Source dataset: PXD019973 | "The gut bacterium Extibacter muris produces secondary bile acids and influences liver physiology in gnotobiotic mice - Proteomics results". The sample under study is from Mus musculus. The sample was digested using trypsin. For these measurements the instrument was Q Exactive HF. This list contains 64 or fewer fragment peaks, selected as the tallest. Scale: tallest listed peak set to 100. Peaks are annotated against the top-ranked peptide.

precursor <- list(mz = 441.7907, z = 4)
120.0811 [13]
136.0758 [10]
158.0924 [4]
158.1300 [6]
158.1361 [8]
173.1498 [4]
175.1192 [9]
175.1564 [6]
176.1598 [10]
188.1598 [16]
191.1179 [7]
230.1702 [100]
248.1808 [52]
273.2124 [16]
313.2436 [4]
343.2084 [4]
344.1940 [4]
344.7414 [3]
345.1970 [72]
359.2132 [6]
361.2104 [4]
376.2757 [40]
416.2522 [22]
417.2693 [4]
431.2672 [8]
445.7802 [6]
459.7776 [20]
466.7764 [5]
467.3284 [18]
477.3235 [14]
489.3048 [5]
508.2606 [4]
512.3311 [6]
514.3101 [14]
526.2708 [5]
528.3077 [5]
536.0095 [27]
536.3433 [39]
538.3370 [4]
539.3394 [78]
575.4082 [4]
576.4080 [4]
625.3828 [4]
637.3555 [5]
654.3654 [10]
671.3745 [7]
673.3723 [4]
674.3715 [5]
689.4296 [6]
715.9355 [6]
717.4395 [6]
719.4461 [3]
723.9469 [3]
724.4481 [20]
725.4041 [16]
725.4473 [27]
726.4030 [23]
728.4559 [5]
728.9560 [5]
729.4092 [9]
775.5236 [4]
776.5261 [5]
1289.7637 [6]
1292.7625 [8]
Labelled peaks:
mz,ion
376.28,y(1)
467.33,y(4)++
359.21,b(1)
416.25,b(3)++
466.78,b(4)++
230.17,whole tag
ID: [TMT6plex]-EK[TMT6plex]DTVK[TMT6plex]K[TMT6plex]
How sure: high
Alternative assignments: nothing close
Modifications: a TMT 6/10/11-plex tag on the N-terminus, a TMT 6/10/11-plex tag on K2, a TMT 6/10/11-plex tag on K6 and a TMT 6/10/11-plex tag on K7
Elemental formula: C68[13C]16H146N14[15N]4O21
Theoretical neutral mass: 1763.1328 Da
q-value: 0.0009
From protein: Ribosome-binding protein 1 (Rrbp1, Q99PL5)
Protein positions: 1579-1585